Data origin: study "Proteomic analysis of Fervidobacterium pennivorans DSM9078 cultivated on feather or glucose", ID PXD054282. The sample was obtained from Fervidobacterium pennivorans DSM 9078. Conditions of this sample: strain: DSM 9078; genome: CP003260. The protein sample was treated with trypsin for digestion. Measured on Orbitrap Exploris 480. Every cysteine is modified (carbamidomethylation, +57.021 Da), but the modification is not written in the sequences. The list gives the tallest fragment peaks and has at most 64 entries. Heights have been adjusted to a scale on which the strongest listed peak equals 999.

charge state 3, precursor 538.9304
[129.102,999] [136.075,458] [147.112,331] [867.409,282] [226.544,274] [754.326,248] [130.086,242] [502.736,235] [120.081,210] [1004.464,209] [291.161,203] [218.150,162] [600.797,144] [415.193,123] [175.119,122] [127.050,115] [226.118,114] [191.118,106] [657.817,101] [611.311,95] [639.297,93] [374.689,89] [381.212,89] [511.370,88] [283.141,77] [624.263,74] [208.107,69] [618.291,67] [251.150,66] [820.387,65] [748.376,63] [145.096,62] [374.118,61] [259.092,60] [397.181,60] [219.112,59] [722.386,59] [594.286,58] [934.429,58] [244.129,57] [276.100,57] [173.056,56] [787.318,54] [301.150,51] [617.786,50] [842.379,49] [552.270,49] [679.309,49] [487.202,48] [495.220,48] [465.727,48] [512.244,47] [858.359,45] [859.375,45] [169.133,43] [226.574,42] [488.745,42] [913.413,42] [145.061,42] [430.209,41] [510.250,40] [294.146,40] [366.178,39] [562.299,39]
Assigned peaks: 129.102 y1-H2O, 130.086 y1-NH3, 136.075 imm. Y, 145.061 a2, 147.112 y1, 173.056 b2, 218.150 y2, 244.129 DK internal, 251.150 HL internal, 259.092 EE internal, 283.141 b3-H2O, 301.150 b3, 366.178 b7-NH3++, 374.118 DEE internal, 374.689 b7++, 381.212 y3, 397.181 b4-H2O, 415.193 b4, 487.202 LDEE internal, 488.745 b9++, 495.220 b5-NH3, 502.736 y8++, 510.250 y4, 512.244 b5, 552.270 y9++, 562.299 PVHLD internal, 594.286 b6-NH3, 600.797 y10++, 611.311 b6, 617.786 b11++, 618.291 b11++ 13C, 639.297 y5, 657.817 y11++, 748.376 b7, 754.326 y6, 867.409 y7, 1004.464 y8
Putative peptide: GDKNPVHLDEEYAK - 0.99
Mods: none | Theoretical neutral mass: 1613.7686 Da | Matched intensity: 69% | Backbone bonds with an ion: 12 of 13 | Organism: Fervidobacterium pennivorans